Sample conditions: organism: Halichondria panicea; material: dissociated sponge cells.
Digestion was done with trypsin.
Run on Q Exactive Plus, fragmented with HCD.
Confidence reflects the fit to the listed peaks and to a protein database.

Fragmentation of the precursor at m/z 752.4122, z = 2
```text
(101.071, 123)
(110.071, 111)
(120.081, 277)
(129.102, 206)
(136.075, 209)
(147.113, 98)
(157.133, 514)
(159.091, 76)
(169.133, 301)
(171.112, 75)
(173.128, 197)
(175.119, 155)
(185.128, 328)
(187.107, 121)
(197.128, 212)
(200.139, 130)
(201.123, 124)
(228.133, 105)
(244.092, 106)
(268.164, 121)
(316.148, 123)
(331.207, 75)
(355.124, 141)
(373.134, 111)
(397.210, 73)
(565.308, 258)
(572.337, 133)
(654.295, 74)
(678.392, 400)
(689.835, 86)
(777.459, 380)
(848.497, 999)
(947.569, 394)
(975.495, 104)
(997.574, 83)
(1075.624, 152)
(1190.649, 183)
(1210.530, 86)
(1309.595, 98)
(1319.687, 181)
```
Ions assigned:
imm Q: 101.071
imm F: 120.081
b2: 171.112
y1: 175.119
internal-QV-CO: 200.139
internal-QV: 228.133
y3: 331.207
y5: 565.308
y6: 678.392
y7: 777.459
y8: 848.497
y9: 947.569
y10: 1075.624
Proposed sequence: AVEEQVAVIFSGVR
Probability correct: 99%
PTMs: none
Elemental formula: C67H110N18O21
Monoisotopic mass: 1502.8093 Da
Mass error: +0.4 ppm
Explained intensity: 46%
Cleavages seen: 9 of 13
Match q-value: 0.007
Peptide ends: one end was not made by the enzyme
Order not fixed by the main ion series: A1-V2, F10-S11, G12-V13